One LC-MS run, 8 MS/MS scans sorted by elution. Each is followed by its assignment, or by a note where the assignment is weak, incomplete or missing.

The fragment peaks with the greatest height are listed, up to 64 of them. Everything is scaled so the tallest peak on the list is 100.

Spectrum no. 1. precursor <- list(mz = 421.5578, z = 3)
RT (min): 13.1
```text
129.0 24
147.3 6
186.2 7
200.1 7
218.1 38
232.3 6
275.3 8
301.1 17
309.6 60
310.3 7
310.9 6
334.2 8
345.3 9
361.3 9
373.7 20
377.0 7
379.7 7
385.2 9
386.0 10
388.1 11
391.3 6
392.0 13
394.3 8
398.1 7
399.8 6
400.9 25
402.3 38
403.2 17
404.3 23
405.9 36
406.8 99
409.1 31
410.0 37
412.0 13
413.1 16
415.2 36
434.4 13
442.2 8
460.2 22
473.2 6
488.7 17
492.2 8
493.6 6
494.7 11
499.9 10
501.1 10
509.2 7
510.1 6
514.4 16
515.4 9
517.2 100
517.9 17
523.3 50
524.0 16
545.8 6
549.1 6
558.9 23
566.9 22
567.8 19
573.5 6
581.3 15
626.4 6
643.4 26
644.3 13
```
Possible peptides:
1. TKDDLAK[+57.0215]SEAK (60%)
2. TKDDLAKSE[+57.0215]AK (10%)
Matched peaks for the leading candidate:
```text
129.0 24 [unknown]
147.3 6 [y1]
186.2 7 [unknown]
200.1 7 [unknown]
218.1 38 [y2]
232.3 6 [unknown]
275.3 8 [unknown]
301.1 17 [unknown]
309.6 60 [unknown]
310.3 7 [y5²⁺]
310.9 6 [unknown]
334.2 8 [unknown]
345.3 9 [b3 or y9³⁺]
361.3 9 [unknown]
373.7 20 [unknown]
377.0 7 [unknown]
379.7 7 [unknown]
385.2 9 [unknown]
386.0 10 [unknown]
388.1 11 [unknown]
391.3 6 [unknown]
392.0 13 [unknown]
394.3 8 [unknown]
398.1 7 [unknown]
399.8 6 [unknown]
400.9 25 [unknown]
402.3 38 [y7²⁺]
403.2 17 [unknown]
404.3 23 [unknown]
405.9 36 [unknown]
406.8 99 [unknown]
409.1 31 [unknown]
410.0 37 [unknown]
412.0 13 [unknown]
413.1 16 [unknown]
415.2 36 [b7²⁺]
434.4 13 [y4]
442.2 8 [b4-H2O]
460.2 22 [b4]
473.2 6 [unknown]
488.7 17 [unknown]
492.2 8 [unknown]
493.6 6 [unknown]
494.7 11 [unknown]
499.9 10 [unknown]
501.1 10 [unknown]
509.2 7 [unknown]
510.1 6 [unknown]
514.4 16 [b9-H2O²⁺]
515.4 9 [unknown]
517.2 100 [y9²⁺]
517.9 17 [unknown]
523.3 50 [b9²⁺]
524.0 16 [unknown]
545.8 6 [unknown]
549.1 6 [unknown]
558.9 23 [b10²⁺]
566.9 22 [unknown]
567.8 19 [unknown]
573.5 6 [unknown]
581.3 15 [y10²⁺]
626.4 6 [b6-H2O]
643.4 26 [unknown]
644.3 13 [unknown]
```

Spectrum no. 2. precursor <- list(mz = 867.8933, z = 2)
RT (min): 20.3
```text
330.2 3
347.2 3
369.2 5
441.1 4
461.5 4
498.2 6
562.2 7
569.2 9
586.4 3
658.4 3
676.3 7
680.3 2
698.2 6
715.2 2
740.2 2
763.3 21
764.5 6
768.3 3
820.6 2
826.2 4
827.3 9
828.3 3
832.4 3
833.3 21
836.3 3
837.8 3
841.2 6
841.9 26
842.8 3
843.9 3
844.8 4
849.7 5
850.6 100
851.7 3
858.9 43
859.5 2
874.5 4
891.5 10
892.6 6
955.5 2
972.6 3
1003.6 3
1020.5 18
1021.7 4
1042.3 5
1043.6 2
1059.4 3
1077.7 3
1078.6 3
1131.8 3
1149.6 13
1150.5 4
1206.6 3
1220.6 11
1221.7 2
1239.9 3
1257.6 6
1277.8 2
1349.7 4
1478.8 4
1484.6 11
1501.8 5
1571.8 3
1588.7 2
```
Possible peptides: none found

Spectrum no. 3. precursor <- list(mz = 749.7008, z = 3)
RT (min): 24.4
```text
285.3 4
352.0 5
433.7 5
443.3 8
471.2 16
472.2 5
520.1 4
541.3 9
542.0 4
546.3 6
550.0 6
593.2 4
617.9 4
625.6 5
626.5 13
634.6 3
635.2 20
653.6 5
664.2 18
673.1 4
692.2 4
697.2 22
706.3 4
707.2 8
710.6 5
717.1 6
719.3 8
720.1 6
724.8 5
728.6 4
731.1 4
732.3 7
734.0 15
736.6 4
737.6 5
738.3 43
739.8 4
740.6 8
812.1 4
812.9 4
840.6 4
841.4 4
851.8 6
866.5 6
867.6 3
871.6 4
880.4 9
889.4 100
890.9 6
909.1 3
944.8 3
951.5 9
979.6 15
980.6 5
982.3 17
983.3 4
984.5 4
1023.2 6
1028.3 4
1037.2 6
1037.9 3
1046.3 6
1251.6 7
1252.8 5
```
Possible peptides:
1. GARGEPGPSGLP[+15.9949]GPP[+15.9949]GERGGP[+15.9949]GSR (70%)
Matched peaks:
```text
285.3 4 [b3]
352.0 5 [unknown]
433.7 5 [unknown]
443.3 8 [unknown]
471.2 16 [b5]
472.2 5 [unknown]
520.1 4 [unknown]
541.3 9 [unknown]
542.0 4 [unknown]
546.3 6 [y6]
550.0 6 [unknown]
593.2 4 [unknown]
617.9 4 [unknown]
625.6 5 [unknown]
626.5 13 [unknown]
634.6 3 [unknown]
635.2 20 [y13²⁺]
653.6 5 [unknown]
664.2 18 [unknown]
673.1 4 [unknown]
692.2 4 [unknown]
697.2 22 [unknown]
706.3 4 [unknown]
707.2 8 [unknown]
710.6 5 [unknown]
717.1 6 [unknown]
719.3 8 [unknown]
720.1 6 [y15²⁺]
724.8 5 [unknown]
728.6 4 [unknown]
731.1 4 [unknown]
732.3 7 [unknown]
734.0 15 [unknown]
736.6 4 [unknown]
737.6 5 [unknown]
738.3 43 [unknown]
739.8 4 [unknown]
740.6 8 [unknown]
812.1 4 [y17²⁺]
812.9 4 [unknown]
840.6 4 [y18²⁺]
841.4 4 [unknown]
851.8 6 [unknown]
866.5 6 [b10]
867.6 3 [b10 M+1]
871.6 4 [unknown]
880.4 9 [unknown]
889.4 100 [y19²⁺]
890.9 6 [unknown]
909.1 3 [unknown]
944.8 3 [unknown]
951.5 9 [a11]
979.6 15 [b11]
980.6 5 [b11 M+1]
982.3 17 [y21²⁺]
983.3 4 [unknown]
984.5 4 [unknown]
1023.2 6 [unknown]
1028.3 4 [unknown]
1037.2 6 [b23²⁺]
1037.9 3 [unknown]
1046.3 6 [unknown]
1251.6 7 [unknown]
1252.8 5 [unknown]
```

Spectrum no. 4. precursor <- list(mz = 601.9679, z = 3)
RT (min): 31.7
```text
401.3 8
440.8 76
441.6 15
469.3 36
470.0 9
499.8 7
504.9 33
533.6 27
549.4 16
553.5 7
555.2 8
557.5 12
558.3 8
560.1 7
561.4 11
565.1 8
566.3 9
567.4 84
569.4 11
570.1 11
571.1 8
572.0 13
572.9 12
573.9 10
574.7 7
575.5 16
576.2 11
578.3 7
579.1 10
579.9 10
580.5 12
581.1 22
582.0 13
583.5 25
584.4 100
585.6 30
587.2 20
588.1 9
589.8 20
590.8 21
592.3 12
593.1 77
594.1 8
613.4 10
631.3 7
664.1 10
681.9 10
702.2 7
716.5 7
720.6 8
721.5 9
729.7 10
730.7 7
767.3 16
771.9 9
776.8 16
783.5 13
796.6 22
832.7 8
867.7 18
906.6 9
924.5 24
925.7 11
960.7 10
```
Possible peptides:
1. TGP[+15.9949]P[+15.9949]GPSGIAGPP[+15.9949]GPP[+15.9949]GAAGK (25%)
2. TGPP[+15.9949]GP[+15.9949]SGIAGPP[+15.9949]GPP[+15.9949]GAAGK (5%)
Matched peaks for the leading candidate:
```text
401.3 8 [unknown]
440.8 76 [y10²⁺]
441.6 15 [unknown]
469.3 36 [y11²⁺]
470.0 9 [unknown]
499.8 7 [unknown]
504.9 33 [y12²⁺]
533.6 27 [unknown]
549.4 16 [unknown]
553.5 7 [unknown]
555.2 8 [unknown]
557.5 12 [unknown]
558.3 8 [unknown]
560.1 7 [unknown]
561.4 11 [y13²⁺]
565.1 8 [unknown]
566.3 9 [unknown]
567.4 84 [unknown]
569.4 11 [unknown]
570.1 11 [unknown]
571.1 8 [unknown]
572.0 13 [unknown]
572.9 12 [unknown]
573.9 10 [unknown]
574.7 7 [unknown]
575.5 16 [unknown]
576.2 11 [unknown]
578.3 7 [unknown]
579.1 10 [unknown]
579.9 10 [unknown]
580.5 12 [unknown]
581.1 22 [unknown]
582.0 13 [unknown]
583.5 25 [unknown]
584.4 100 [unknown]
585.6 30 [unknown]
587.2 20 [unknown]
588.1 9 [unknown]
589.8 20 [unknown]
590.8 21 [unknown]
592.3 12 [unknown]
593.1 77 [unknown]
594.1 8 [unknown]
613.4 10 [y7]
631.3 7 [unknown]
664.1 10 [unknown]
681.9 10 [unknown]
702.2 7 [unknown]
716.5 7 [unknown]
720.6 8 [unknown]
721.5 9 [unknown]
729.7 10 [unknown]
730.7 7 [unknown]
767.3 16 [y18²⁺]
771.9 9 [unknown]
776.8 16 [unknown]
783.5 13 [y9]
796.6 22 [b9]
832.7 8 [unknown]
867.7 18 [unknown]
906.6 9 [unknown]
924.5 24 [b11]
925.7 11 [unknown]
960.7 10 [unknown]
```

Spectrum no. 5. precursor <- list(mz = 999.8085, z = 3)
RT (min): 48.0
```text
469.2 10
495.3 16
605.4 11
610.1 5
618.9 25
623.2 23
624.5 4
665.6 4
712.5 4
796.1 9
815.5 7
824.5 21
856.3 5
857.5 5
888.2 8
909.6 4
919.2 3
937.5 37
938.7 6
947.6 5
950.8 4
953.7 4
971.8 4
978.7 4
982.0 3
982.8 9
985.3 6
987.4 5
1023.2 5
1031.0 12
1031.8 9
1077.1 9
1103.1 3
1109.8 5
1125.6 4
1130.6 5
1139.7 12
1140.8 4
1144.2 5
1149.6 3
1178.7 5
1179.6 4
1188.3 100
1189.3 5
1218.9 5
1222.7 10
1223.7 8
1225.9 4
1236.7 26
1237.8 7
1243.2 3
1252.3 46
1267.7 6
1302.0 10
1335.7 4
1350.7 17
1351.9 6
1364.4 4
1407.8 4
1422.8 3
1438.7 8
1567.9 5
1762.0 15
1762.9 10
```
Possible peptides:
1. GPP[+15.9949]GAVGAP[+15.9949]GPQGFQGPAGEP[+15.9949]GEPGQTGPAGPR (35%)
Matched peaks:
```text
469.2 10 [y10²⁺]
495.3 16 [b6]
605.4 11 [b8-H2O]
610.1 5 [unknown]
618.9 25 [y13²⁺]
623.2 23 [b8]
624.5 4 [unknown]
665.6 4 [unknown]
712.5 4 [unknown]
796.1 9 [y17²⁺]
815.5 7 [unknown]
824.5 21 [y18²⁺]
856.3 5 [unknown]
857.5 5 [unknown]
888.2 8 [unknown]
909.6 4 [unknown]
919.2 3 [unknown]
937.5 37 [y10]
938.7 6 [unknown]
947.6 5 [unknown]
950.8 4 [unknown]
953.7 4 [unknown]
971.8 4 [unknown]
978.7 4 [unknown]
982.0 3 [unknown]
982.8 9 [unknown]
985.3 6 [unknown]
987.4 5 [unknown]
1023.2 5 [unknown]
1031.0 12 [b23²⁺]
1031.8 9 [unknown]
1077.1 9 [unknown]
1103.1 3 [y23²⁺]
1109.8 5 [unknown]
1125.6 4 [unknown]
1130.6 5 [unknown]
1139.7 12 [unknown]
1140.8 4 [unknown]
1144.2 5 [unknown]
1149.6 3 [unknown]
1178.7 5 [unknown]
1179.6 4 [unknown]
1188.3 100 [y25²⁺]
1189.3 5 [unknown]
1218.9 5 [unknown]
1222.7 10 [b14 or b27²⁺]
1223.7 8 [unknown]
1225.9 4 [unknown]
1236.7 26 [y13]
1237.8 7 [y13 M+1]
1243.2 3 [unknown]
1252.3 46 [y27²⁺]
1267.7 6 [unknown]
1302.0 10 [y28²⁺]
1335.7 4 [unknown]
1350.7 17 [b15]
1351.9 6 [b15 M+1]
1364.4 4 [unknown]
1407.8 4 [b16]
1422.8 3 [y15]
1438.7 8 [unknown]
1567.9 5 [unknown]
1762.0 15 [b20]
1762.9 10 [b20 M+1]
```

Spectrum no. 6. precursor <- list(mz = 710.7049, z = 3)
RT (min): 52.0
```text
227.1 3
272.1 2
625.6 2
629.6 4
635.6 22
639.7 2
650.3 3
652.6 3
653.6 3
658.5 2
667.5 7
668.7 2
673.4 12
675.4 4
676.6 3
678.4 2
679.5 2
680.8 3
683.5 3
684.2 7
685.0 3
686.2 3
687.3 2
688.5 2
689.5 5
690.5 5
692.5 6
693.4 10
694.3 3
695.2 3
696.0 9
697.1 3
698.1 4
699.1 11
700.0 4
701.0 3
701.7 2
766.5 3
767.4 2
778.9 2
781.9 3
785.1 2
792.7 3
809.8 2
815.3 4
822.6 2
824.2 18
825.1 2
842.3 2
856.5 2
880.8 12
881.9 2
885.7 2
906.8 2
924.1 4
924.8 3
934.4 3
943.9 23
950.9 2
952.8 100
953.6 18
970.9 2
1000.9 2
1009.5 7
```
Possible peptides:
1. LLGSIDIDHTQYKFGH[+57.0215]TK (10%)
2. LLGSIDIDH[+57.0215]TQYKFGHTK (10%)
3. LLGSIDIDHTQYK[+57.0215]FGHTK (10%)
Matched peaks for the leading candidate:
```text
227.1 3 [b2]
272.1 2 [unknown]
625.6 2 [unknown]
629.6 4 [unknown]
635.6 22 [y16³⁺]
639.7 2 [unknown]
650.3 3 [unknown]
652.6 3 [y10²⁺]
653.6 3 [unknown]
658.5 2 [unknown]
667.5 7 [unknown]
668.7 2 [unknown]
673.4 12 [y17³⁺]
675.4 4 [unknown]
676.6 3 [unknown]
678.4 2 [unknown]
679.5 2 [unknown]
680.8 3 [unknown]
683.5 3 [unknown]
684.2 7 [unknown]
685.0 3 [unknown]
686.2 3 [unknown]
687.3 2 [unknown]
688.5 2 [unknown]
689.5 5 [unknown]
690.5 5 [unknown]
692.5 6 [unknown]
693.4 10 [unknown]
694.3 3 [unknown]
695.2 3 [unknown]
696.0 9 [unknown]
697.1 3 [unknown]
698.1 4 [unknown]
699.1 11 [unknown]
700.0 4 [unknown]
701.0 3 [unknown]
701.7 2 [unknown]
766.5 3 [y12²⁺]
767.4 2 [unknown]
778.9 2 [unknown]
781.9 3 [unknown]
785.1 2 [unknown]
792.7 3 [unknown]
809.8 2 [unknown]
815.3 4 [unknown]
822.6 2 [unknown]
824.2 18 [y13²⁺]
825.1 2 [unknown]
842.3 2 [unknown]
856.5 2 [unknown]
880.8 12 [y14²⁺]
881.9 2 [unknown]
885.7 2 [unknown]
906.8 2 [unknown]
924.1 4 [y15²⁺]
924.8 3 [unknown]
934.4 3 [unknown]
943.9 23 [y16-NH3²⁺ or y16-H2O²⁺]
950.9 2 [unknown]
952.8 100 [y16²⁺]
953.6 18 [unknown]
970.9 2 [unknown]
1000.9 2 [unknown]
1009.5 7 [unknown]
```

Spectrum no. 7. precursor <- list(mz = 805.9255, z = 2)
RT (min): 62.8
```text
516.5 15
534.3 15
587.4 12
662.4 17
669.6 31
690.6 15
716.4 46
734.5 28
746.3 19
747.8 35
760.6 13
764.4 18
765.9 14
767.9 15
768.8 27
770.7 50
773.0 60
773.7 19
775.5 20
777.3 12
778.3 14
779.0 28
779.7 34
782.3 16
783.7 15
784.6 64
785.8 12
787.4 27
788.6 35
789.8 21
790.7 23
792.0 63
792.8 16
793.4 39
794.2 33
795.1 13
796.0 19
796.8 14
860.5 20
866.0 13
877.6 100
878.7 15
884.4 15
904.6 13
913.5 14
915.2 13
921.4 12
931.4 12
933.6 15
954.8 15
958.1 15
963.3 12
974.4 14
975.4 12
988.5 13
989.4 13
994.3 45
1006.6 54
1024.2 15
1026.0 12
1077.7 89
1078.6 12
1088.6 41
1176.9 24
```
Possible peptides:
1. TSVFVAEPK[+43.0058]ESFVK (20%)
2. TSVFVAEPKESFVK[+43.0058] (20%)
Matched peaks for the leading candidate:
```text
516.5 15 [unknown]
534.3 15 [b5]
587.4 12 [b6-H2O]
662.4 17 [y11²⁺]
669.6 31 [unknown]
690.6 15 [unknown]
716.4 46 [b7-H2O]
734.5 28 [b7]
746.3 19 [unknown]
747.8 35 [unknown]
760.6 13 [unknown]
764.4 18 [unknown]
765.9 14 [unknown]
767.9 15 [unknown]
768.8 27 [unknown]
770.7 50 [unknown]
773.0 60 [unknown]
773.7 19 [unknown]
775.5 20 [unknown]
777.3 12 [unknown]
778.3 14 [unknown]
779.0 28 [unknown]
779.7 34 [unknown]
782.3 16 [unknown]
783.7 15 [unknown]
784.6 64 [unknown]
785.8 12 [unknown]
787.4 27 [unknown]
788.6 35 [unknown]
789.8 21 [unknown]
790.7 23 [unknown]
792.0 63 [unknown]
792.8 16 [unknown]
793.4 39 [unknown]
794.2 33 [unknown]
795.1 13 [unknown]
796.0 19 [unknown]
796.8 14 [unknown]
860.5 20 [y7-NH3]
866.0 13 [unknown]
877.6 100 [y7]
878.7 15 [y7 M+1]
884.4 15 [unknown]
904.6 13 [unknown]
913.5 14 [unknown]
915.2 13 [unknown]
921.4 12 [unknown]
931.4 12 [unknown]
933.6 15 [unknown]
954.8 15 [unknown]
958.1 15 [unknown]
963.3 12 [unknown]
974.4 14 [unknown]
975.4 12 [unknown]
988.5 13 [unknown]
989.4 13 [unknown]
994.3 45 [unknown]
1006.6 54 [y8]
1024.2 15 [unknown]
1026.0 12 [unknown]
1077.7 89 [y9]
1078.6 12 [y9 M+1]
1088.6 41 [unknown]
1176.9 24 [unknown]
```

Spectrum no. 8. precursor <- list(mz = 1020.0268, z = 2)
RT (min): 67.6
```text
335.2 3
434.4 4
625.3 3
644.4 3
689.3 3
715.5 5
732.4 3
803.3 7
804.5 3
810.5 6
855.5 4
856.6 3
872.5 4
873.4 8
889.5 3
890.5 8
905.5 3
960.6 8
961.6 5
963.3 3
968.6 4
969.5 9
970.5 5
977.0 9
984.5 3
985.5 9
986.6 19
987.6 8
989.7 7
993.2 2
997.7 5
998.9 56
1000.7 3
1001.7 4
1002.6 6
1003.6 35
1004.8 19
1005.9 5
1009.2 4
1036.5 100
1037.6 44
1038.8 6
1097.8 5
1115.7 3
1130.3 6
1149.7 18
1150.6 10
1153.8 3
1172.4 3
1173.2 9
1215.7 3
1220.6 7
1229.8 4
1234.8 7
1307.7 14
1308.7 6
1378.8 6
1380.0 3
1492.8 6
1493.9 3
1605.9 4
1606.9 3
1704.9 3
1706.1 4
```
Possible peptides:
1. YK[+43.0058]VLNASAIPEGQYIDSK (60%)
2. [+43.0058]-YKVLNASAIPEGQYIDSK (25%)
Protein's organism: Mus musculus
Matched peaks for the leading candidate:
```text
335.2 3 [b2]
434.4 4 [b3]
625.3 3 [y5]
644.4 3 [b5-NH3]
689.3 3 [unknown]
715.5 5 [b6-NH3]
732.4 3 [b6]
803.3 7 [unknown]
804.5 3 [unknown]
810.5 6 [y7]
855.5 4 [unknown]
856.6 3 [unknown]
872.5 4 [b8-H2O]
873.4 8 [b8-NH3]
889.5 3 [unknown]
890.5 8 [b8]
905.5 3 [unknown]
960.6 8 [unknown]
961.6 5 [unknown]
963.3 3 [unknown]
968.6 4 [unknown]
969.5 9 [unknown]
970.5 5 [unknown]
977.0 9 [unknown]
984.5 3 [unknown]
985.5 9 [b9-H2O]
986.6 19 [b9-NH3]
987.6 8 [b9-NH3 M+1]
989.7 7 [unknown]
993.2 2 [unknown]
997.7 5 [unknown]
998.9 56 [unknown]
1000.7 3 [unknown]
1001.7 4 [unknown]
1002.6 6 [unknown]
1003.6 35 [b9]
1004.8 19 [b9 M+1]
1005.9 5 [unknown]
1009.2 4 [unknown]
1036.5 100 [y9]
1037.6 44 [y9 M+1]
1038.8 6 [unknown]
1097.8 5 [unknown]
1115.7 3 [unknown]
1130.3 6 [unknown]
1149.7 18 [y10]
1150.6 10 [y10 M+1]
1153.8 3 [unknown]
1172.4 3 [unknown]
1173.2 9 [unknown]
1215.7 3 [unknown]
1220.6 7 [y11]
1229.8 4 [b11]
1234.8 7 [unknown]
1307.7 14 [y12]
1308.7 6 [y12 M+1]
1378.8 6 [y13]
1380.0 3 [y13 M+1]
1492.8 6 [y14]
1493.9 3 [y14 M+1]
1605.9 4 [y15]
1606.9 3 [y15 M+1]
1704.9 3 [y16]
1706.1 4 [unknown]
```

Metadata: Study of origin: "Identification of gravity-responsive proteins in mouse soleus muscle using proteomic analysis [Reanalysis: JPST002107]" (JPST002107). Organism: Mus musculus. Recorded for this sample: strain: C57BL/6J; material: soleus muscle; treatment: hindlimb unloading. Protein digestion was performed with trypsin. Run on LTQ Orbitrap Elite. Fragment tolerance: 0.5 m/z.